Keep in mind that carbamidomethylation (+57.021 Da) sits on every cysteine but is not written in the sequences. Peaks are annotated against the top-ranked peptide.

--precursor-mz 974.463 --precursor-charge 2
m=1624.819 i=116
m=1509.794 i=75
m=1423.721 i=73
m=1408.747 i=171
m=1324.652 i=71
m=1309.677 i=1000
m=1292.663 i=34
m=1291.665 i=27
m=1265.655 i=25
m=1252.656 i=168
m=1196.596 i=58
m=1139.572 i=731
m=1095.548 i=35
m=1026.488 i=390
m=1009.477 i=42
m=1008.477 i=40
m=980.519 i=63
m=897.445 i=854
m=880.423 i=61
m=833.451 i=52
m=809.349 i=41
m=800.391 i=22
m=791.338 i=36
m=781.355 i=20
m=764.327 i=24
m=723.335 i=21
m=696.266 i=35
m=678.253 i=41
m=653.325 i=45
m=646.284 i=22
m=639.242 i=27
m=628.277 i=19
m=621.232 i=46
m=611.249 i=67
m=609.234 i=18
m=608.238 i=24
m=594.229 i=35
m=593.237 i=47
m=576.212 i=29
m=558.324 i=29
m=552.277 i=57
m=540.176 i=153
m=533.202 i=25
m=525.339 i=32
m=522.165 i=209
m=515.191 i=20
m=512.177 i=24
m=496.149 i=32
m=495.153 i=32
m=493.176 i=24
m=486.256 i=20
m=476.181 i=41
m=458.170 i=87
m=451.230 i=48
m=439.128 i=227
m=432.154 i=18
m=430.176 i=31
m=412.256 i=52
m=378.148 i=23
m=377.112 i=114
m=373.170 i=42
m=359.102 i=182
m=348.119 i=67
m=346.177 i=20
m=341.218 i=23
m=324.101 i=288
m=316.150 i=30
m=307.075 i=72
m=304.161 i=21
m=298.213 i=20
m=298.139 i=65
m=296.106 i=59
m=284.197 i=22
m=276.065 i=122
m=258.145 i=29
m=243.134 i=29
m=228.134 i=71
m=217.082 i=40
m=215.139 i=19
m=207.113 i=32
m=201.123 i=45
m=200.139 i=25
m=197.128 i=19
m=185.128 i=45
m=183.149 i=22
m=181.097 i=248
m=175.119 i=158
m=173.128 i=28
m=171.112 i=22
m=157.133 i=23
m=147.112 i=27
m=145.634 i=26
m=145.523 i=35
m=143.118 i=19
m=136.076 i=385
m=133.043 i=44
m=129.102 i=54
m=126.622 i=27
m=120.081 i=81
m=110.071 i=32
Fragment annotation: 175.119 [y1 +R], 304.161 [y2 +E], 451.230 [y3 +F], 552.277 [y4 +T], 653.325 [y5 +T], 800.391 [y6 +F], 897.445 [y7 +P], 1026.488 [y8 +E], 1139.572 [y9 +L], 1252.656 [y10 +I], 1309.677 [y11 +G], 1408.747 [y12 +V], 1509.794 [y13 +T], 1624.819 [y14 +D], 324.101 [b2 +YC], 439.128 [b3 +D], 540.176 [b4 +T], 639.242 [b5 +V], 696.266 [b6 +G], 809.349 [b7 +I], 880.423 [y7-17], 1008.477 [y8-18], 1291.665 [y11-18], 522.165 [b4-18], 621.232 [b5-18], 678.253 [b6-18], 791.338 [b7-18], 296.106 [a2], 512.177 [a4], 611.249 [a5], 781.355 [a7], 143.118 [internal-GI-28], 171.112 [internal-GI], 173.128 [internal-TV-28], 201.123 [internal-TV], 215.139 [internal-LE-28], 217.082 [internal-DT], 243.134 [internal-LE], 258.145 [internal-TVG], 276.065 [internal-CD], 284.197 [internal-GIL], 298.139 [internal-DTV-18], 316.150 [internal-DTV], 346.177 [internal-PFT], 359.102 [internal-CDT-18], 373.170 [internal-DTVG], 377.112 [internal-CDT], 476.181 [internal-CDTV], 723.335 [internal-PFTTFE], 120.081 [F immonium], 133.043 [C(cam) immonium], 136.076 [Y immonium], 1009.477 [y8-18 13C], 1292.663 [y11-18 13C]
Potential peptides:
* YCDTVGILEPFTTFER [99%]
Molecular formula: C88H130N20O28S; Calculated mass: 1946.9084 Da; Precursor neutral mass: 1946.911 Da; Order not shown by the fragments: Y1-C2

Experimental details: The proteins underwent trypsin digestion. MS instrument: Orbitrap Exploris 480 | fragmentation: HCD.